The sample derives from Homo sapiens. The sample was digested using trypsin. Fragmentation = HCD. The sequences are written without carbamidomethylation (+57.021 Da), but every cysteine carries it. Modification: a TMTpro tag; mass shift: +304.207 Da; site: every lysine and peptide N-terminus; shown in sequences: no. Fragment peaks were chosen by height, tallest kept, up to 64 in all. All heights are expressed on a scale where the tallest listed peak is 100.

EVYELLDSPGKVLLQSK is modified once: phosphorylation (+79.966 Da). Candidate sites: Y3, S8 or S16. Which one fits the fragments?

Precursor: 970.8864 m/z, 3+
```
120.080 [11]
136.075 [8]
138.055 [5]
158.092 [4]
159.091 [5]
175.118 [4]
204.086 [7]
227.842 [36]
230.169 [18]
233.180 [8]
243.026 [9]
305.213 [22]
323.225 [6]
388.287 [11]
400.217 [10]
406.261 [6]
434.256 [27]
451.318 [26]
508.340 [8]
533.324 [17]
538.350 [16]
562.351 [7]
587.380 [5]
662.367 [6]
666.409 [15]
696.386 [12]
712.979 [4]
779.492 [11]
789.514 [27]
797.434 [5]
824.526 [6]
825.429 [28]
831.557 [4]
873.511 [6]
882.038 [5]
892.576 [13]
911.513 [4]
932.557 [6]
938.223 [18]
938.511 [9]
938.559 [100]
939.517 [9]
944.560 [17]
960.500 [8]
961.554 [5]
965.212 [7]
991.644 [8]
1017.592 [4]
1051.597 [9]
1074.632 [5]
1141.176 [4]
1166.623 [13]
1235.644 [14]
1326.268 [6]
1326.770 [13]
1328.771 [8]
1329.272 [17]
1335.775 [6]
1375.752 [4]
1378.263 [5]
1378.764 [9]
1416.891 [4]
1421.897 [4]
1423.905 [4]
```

S8 carries the modification: EVYELLDS[Phospho]PGKVLLQSK. The evidence from b3 at 696.386, b4 at 825.429 and b7 at 1166.623 fits S8 and not Y3. Evidence: y2 at 538.350, y3 at 666.409 and y9++ at 789.514. Fits S8. Does not fit S16.

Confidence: 99%
Peak identities: 451.32 = y1 +K; 538.35 = y2 +S; 666.41 = y3 +Q; 779.49 = y4 +L; 892.58 = y5 +L; 991.64 = y6 +V; 789.51 = y9++ +PGK; 434.26 = b1 +E; 533.32 = b2 +V; 696.39 = b3 +Y; 825.43 = b4 +E; 938.51 = b5 +L; 1051.60 = b6 +L; 1166.62 = b7 +D; 960.50 = b11++; 1235.64 = b8-H3PO4; 911.51 = b11-H3PO4++; 1017.59 = b13-H3PO4++; 406.26 = a1; 797.43 = a4; 938.22 = prec-H3PO4+++; 965.21 = prec-NH3+++; 587.38 = internal PGK; 136.08 = imm Y; 305.21 = intact tag; 939.52 = b5 isotope